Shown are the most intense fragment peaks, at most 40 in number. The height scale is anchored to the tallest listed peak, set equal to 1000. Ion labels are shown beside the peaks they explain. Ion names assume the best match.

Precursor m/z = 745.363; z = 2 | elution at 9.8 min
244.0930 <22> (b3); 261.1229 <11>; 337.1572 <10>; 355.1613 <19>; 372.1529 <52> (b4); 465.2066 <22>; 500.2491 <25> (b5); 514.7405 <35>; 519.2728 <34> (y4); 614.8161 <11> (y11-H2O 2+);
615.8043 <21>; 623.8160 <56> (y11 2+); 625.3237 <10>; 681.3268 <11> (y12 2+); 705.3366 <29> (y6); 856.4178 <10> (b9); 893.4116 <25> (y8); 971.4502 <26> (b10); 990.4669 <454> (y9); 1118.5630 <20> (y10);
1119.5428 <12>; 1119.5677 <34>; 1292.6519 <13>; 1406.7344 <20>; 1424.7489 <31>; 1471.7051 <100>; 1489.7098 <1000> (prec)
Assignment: GADQKPTSADC[Propionamide]AVR (99%)
Theoretical neutral mass: 1488.6991 Da | Share of listed intensity explained: 84% | Organism: Homo sapiens | Measured neutral mass: 1488.711 Da | Order taken from the database: G1-A2, T7-S8, C11-R14

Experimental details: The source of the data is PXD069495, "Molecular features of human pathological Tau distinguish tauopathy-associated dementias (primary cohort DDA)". The sample under study is from Homo sapiens. Experimental condition: material: cerebral cortex; clinical group: chronic traumatic encephalopathy; extract: sarkosyl-insoluble fraction. Peptides were produced with trypsin as the protease. Mass spectrometer used: timsTOF Pro.